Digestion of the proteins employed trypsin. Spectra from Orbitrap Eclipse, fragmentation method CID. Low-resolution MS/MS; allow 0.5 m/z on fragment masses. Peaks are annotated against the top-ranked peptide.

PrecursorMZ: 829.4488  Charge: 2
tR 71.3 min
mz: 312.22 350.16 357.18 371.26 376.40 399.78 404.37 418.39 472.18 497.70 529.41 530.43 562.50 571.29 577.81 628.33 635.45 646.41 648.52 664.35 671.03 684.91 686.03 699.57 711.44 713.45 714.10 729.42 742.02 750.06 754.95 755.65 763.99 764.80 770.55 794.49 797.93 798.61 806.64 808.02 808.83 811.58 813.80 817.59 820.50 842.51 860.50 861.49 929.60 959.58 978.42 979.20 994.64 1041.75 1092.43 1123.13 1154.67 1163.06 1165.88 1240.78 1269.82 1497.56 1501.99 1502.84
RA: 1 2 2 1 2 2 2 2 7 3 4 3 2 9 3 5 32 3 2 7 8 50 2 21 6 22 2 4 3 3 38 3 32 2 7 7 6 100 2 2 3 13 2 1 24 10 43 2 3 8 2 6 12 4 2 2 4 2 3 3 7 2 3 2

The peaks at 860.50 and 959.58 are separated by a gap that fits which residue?
Spacing 99.08 -> valine (V), residue mass 99.07.

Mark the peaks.
* 418.39 = b1
* 635.45 = b9++
* 646.41 = y6-H2O
* 664.35 = y6
* 684.91 = b10++
* 699.57 = b4
* 713.45 = b11++
* 754.95 = b12-H2O++
* 763.99 = b12++
* 770.55 = a5
* 798.61 = b5
* 820.50 = parent-H2O++
* 842.51 = y8-H2O
* 860.50 = y8
* 861.49 = y8 isotope
* 959.58 = y9
* 994.64 = b7
* 1154.67 = b8
* 1240.78 = y12
* 1269.82 = b9

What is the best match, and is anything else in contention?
{"(tmtpro)-LSGHVPVC(cam)DVGTL": "almost certain, 99%"}

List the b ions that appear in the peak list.
b1, b4, b5, b7, b8, b9, b10, b11 and b12.

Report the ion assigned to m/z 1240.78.
m/z 1240.78: y12, the last 12 residues (SGHVPVCDVGTL), charge 1+.

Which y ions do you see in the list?
y6, y8, y9 and y12.

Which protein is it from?
CmlH (Q9F848), residues 819 to 831.